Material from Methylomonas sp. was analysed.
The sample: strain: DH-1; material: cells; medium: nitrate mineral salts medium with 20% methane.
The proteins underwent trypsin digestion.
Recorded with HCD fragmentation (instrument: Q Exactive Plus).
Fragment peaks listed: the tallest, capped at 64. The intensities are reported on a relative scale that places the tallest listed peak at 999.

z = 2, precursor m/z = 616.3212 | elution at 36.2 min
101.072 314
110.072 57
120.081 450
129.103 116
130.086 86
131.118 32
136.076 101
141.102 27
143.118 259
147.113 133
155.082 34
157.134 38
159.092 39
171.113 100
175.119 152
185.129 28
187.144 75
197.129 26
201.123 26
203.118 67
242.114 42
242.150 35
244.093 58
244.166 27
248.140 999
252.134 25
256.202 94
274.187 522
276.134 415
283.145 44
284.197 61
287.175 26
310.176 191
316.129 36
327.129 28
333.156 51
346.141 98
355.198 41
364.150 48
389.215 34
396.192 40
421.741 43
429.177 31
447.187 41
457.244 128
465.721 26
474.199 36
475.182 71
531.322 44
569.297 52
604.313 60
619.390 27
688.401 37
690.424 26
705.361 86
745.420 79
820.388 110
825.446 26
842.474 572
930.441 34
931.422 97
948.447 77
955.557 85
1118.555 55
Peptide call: LGIQDTFFYK
ID confidence: secure, 99%
Mods: none | Molecular formula: C60H86N12O16 | Theoretical neutral mass: 1230.6285 Da | Explained intensity: 40% | Cleavages seen: 9 of 9 | Residues the ladder does not order: none
Ion assignments: 120.081 Imm-F | 101.072 Imm-Q | 143.118 a_2 | 310.176 y_2 | 147.113 y_1 | 457.244 y_3 | 129.103 y_1-18 | 820.388 y_6 | 136.076 Imm-Y | 171.113 b_2 | 346.141 int. DTF-18 | 931.422 y_7-17 | 256.202 a_3 | 130.086 y_1-17 | 705.361 y_5 | 948.447 y_7 | 284.197 b_3 | 604.313 y_4 | 1118.555 y_9 | 364.150 int. DTF | 396.192 int. TFF | 930.441 y_7-18 | 465.721 y_7-18^2